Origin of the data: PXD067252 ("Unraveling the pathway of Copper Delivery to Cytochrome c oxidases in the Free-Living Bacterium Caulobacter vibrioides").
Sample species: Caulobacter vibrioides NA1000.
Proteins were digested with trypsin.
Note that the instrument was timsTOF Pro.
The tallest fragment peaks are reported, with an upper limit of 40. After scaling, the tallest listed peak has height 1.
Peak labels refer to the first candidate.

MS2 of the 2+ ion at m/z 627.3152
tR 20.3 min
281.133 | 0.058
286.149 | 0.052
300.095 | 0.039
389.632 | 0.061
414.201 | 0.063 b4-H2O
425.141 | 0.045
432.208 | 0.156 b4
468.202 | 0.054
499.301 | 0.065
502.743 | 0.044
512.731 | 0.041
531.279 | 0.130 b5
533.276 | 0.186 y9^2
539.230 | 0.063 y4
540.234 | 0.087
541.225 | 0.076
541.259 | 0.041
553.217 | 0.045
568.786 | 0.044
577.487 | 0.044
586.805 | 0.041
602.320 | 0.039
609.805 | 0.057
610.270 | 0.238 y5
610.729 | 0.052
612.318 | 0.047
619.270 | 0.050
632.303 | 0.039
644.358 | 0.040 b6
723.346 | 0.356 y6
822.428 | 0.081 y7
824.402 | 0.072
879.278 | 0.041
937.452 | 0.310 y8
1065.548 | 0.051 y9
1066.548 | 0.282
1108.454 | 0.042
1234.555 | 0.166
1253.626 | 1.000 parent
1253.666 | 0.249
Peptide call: TSKDVIATC(+57.02)MK
Probability: 0.99
Runners-up: none
Mods: carbamidomethylation on C9
Elemental formula: C51H92N14O18S2
Calculated monoisotopic mass: 1252.6155 Da
Intensity explained: 58%
Cleavages seen: 6 of 10
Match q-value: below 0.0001
Species: Caulobacter vibrioides
Order not fixed by the main ion series: T1-S2, T8-K11